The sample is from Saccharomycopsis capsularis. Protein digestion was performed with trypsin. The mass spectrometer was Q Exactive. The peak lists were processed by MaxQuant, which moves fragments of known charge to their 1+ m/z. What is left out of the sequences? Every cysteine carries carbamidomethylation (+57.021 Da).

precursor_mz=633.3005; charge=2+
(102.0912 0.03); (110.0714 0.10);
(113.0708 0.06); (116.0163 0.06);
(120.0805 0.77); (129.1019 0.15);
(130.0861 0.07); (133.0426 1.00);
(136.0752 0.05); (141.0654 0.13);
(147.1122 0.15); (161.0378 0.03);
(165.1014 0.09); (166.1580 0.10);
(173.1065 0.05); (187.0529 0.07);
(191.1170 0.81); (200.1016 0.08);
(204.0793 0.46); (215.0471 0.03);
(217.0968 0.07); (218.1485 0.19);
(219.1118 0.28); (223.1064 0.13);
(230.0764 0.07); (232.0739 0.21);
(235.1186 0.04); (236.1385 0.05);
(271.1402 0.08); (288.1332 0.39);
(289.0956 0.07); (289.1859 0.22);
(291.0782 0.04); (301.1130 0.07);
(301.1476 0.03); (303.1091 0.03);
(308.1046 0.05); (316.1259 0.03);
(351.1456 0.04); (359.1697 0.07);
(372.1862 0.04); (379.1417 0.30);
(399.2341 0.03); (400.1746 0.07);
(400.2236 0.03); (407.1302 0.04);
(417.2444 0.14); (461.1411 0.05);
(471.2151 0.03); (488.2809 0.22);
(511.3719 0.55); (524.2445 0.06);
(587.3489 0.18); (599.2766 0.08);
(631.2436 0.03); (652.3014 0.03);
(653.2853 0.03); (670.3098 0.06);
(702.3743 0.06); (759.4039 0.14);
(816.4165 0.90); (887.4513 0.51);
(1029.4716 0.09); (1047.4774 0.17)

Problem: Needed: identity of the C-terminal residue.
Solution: Lysine (K)

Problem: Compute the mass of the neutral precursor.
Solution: Using (m/z − 1.00728) × 2, the mass is 1264.586 Da.

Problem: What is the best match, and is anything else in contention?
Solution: {"AFCAGGDVAQAAK": "99%"}

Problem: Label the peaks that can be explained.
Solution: [(147.1122, "y(1) +K"), (218.1485, "y(2) +A"), (289.1859, "y(3) +A"), (417.2444, "y(4) +Q"), (488.2809, "y(5) +A"), (587.3489, "y(6) +V"), (702.3743, "y(7) +D"), (816.4165, "y(9) +GG"), (887.4513, "y(10) +A"), (1047.4774, "y(11) +C"), (524.2445, "y(11)^2"), (219.1118, "b(2) +AF"), (379.1417, "b(3) +C"), (129.1019, "y(1)-H2O"), (130.0861, "y(1)-NH3"), (399.2341, "y(4)-H2O"), (1029.4716, "y(11)-H2O"), (191.1170, "a(2)"), (351.1456, "a(3)"), (200.1016, "int. AQ"), (204.0793, "int. CA-CO"), (230.0764, "int. GGD"), (232.0739, "int. CA"), (271.1402, "int. AQA"), (289.0956, "int. CAG"), (301.1130, "int. AGGD"), (308.1046, "int. FC"), (120.0805, "imm F"), (133.0426, "imm C(cam)")]

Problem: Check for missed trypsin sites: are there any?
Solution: Missed sites: 0.

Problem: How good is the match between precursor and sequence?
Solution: Using the theoretical m/z of 633.3008, one obtains an error of -0.5 ppm.

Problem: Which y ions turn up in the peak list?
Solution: y1, y2, y3, y4, y5, y6, y7, y9, y10 and y11.